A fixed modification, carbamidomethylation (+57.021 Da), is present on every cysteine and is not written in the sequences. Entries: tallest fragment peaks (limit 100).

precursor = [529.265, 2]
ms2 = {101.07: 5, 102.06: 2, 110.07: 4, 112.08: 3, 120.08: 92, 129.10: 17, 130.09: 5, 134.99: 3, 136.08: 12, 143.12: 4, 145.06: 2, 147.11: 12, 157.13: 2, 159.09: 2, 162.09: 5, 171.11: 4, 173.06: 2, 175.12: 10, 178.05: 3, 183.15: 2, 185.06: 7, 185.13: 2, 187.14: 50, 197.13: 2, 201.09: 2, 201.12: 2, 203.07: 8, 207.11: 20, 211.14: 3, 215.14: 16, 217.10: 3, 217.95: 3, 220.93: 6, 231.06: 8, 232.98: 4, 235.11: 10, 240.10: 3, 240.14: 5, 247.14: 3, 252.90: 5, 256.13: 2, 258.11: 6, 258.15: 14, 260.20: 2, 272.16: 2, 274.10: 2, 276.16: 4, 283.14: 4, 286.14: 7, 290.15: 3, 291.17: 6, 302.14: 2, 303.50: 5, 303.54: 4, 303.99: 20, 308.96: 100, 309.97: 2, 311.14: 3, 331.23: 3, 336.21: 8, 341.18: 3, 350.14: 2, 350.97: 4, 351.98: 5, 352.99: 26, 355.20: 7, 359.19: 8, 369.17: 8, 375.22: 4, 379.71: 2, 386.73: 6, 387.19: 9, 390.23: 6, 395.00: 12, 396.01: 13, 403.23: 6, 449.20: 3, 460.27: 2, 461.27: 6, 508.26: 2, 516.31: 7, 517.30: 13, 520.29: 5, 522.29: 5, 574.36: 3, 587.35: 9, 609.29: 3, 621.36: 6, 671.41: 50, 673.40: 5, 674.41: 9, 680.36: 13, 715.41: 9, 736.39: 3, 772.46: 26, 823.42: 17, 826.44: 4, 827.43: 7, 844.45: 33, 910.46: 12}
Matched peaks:
y1 147.11
y2 276.16
y3 375.22
y4 522.29
y5 621.36
y6 736.39
y7 823.42
y8 910.46
b2 235.11
y1-H2O 129.10
y1-NH3 130.09
y2-H2O 258.15
b2-H2O 217.10
a2 207.11
int(SDV) 302.14
int(SDVF) 449.20
imm. E 102.06
imm. F 120.08
Assignment: FSSDVFVEK - confident, 99%
Mods: none
Elemental formula: C49H72N10O16
Monoisotopic mass: 1056.5128 Da
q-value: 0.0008
Neutral mass: 1056.515 Da
Probably co-isolated: TIEQAIIDR (2+, m/z 529.80): y1 175.12, b2 215.14, y2 290.15, y3 403.23, y4 516.31, y5 587.35, y6 715.41, y7 844.45

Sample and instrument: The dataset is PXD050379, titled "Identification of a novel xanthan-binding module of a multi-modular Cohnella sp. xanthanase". The sample is from Cohnella sp. Experimental condition: strain: 56 VKM B-36720; genome: JAZDQE000000000; material: culture supernatant (secretome); extract: in-gel tryptic digest. The protease here was trypsin. Which instrument and fragmentation? Q Exactive HF and HCD.